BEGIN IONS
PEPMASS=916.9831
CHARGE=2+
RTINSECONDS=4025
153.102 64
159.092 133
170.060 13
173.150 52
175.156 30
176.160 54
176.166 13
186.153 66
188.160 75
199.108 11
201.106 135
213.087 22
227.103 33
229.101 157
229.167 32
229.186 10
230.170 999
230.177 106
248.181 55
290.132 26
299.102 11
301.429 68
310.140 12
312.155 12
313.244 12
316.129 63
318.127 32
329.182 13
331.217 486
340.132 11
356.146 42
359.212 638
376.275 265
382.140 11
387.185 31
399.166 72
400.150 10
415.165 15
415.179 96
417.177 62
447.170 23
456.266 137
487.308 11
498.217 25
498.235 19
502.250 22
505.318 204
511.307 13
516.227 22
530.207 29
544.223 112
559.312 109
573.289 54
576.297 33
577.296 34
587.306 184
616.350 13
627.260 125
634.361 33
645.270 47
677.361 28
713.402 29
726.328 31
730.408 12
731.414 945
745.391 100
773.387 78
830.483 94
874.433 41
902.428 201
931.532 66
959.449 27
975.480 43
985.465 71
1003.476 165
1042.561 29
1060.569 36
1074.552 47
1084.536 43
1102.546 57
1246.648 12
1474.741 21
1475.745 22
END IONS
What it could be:
  (tmt)-EPMWETVPEEK(tmt) | confident, 99%
PTMs: a TMT 6/10/11-plex tag on the N-terminus and a TMT 6/10/11-plex tag on K11 | Chemical formula: C77[13C]8H131N15[15N]2O25S | Theoretical neutral mass: 1831.9432 Da | Bonds covered: 10 of 10 | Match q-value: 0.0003 | Protein: Small ribosomal subunit protein uS10m (Mrps10, Q80ZK0) | Protein positions: 145-155 | Species: Mus musculus
Ion assignments: whole tag (230.17), y4+ (731.41), b1+ (359.21), a1+ (331.22), y1+ (376.28), y2+ (505.32), b5+ (902.43), b3+ (587.31), b6+ (1003.48), internal-PM (229.10), b2+ (456.27), internal-PM-CO (201.11), imm W (159.09), internal-PMWE (544.22), a3+ (559.31), a4+ (745.39), internal-PMW (415.18), y5+ (830.48), b4+ (773.39), internal-WET-H2O (399.17), b6-H2O+ (985.47), y6+ (931.53), internal-WE (316.13), internal-WET (417.18), b7+ (1102.55), internal-PMWET (645.27), a7+ (1074.55), a6+ (975.48), b7-H2O+ (1084.54), internal-PEE (356.15), a5+ (874.43), y7+ (1060.57), internal-PE (227.10), y3+ (634.36), internal-MW (318.13), y7-H2O+ (1042.56), y4-H2O+ (713.40), internal-MW-CO (290.13), internal-MWE (447.17), y10+ 13C (1475.75), y10+ (1474.74), y3-H2O+ (616.35), y8+ (1246.65), y2-H2O+ (487.31), internal-PE-CO (199.11)

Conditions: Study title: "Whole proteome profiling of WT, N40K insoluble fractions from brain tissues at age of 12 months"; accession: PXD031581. The biological material was derived from Mus musculus. The sample: run type: fraction series; material: hippocampus; time: 12 months of age; extract: RIPA-insoluble fraction (8 M urea, 2% SDS); tmt mix: wild type and N40K transgenic; fraction: 29. Digestion: trypsin. The mass spectrometer used was Q Exactive HF, with HCD as the fragmentation method.